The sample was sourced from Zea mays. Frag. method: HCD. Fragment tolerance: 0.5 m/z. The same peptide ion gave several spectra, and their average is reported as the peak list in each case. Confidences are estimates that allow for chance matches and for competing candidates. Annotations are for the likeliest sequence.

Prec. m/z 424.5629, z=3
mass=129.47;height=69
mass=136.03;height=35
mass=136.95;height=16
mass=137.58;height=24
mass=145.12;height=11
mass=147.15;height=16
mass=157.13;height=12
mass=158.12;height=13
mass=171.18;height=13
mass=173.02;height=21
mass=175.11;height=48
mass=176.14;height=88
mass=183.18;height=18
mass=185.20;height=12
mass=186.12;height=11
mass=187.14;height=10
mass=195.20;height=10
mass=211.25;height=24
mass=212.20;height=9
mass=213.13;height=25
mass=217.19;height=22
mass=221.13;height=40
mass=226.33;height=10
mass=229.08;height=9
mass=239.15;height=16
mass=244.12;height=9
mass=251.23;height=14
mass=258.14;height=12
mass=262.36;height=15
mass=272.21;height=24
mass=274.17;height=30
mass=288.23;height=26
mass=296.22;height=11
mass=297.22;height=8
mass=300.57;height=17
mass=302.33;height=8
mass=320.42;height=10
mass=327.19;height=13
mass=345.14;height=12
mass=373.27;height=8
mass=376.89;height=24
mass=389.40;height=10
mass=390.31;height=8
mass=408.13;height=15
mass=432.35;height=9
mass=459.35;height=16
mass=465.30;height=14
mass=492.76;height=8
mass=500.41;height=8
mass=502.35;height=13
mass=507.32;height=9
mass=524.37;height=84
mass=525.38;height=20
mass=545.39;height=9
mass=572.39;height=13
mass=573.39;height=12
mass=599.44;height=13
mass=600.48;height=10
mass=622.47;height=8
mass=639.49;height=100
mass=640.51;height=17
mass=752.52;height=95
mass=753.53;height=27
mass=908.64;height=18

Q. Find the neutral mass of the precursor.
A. 1270.667 Da. Working: subtract the proton mass 1.00728 from the m/z, then multiply by 3.

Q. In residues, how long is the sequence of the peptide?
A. It contains 11 residues.

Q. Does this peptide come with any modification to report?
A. None to report.

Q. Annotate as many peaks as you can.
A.
mz,ion
639.49,y5
752.52,y6
524.37,y4
175.11,y1
221.13,a2
753.53,y6 isotope
288.23,y2
376.89,y6++
525.38,y4 isotope
908.64,y8
640.51,y5 isotope
158.12,y1-NH3
157.13,y1-H2O
320.42,y5++
507.32,y4-NH3
492.76,b9++

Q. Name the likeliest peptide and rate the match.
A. FTDGVLDVHLR
Confidence: almost certain

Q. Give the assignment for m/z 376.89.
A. The ion at m/z 376.89 is y6++, corresponding to the last 6 residues (LDVHLR), charge 2+.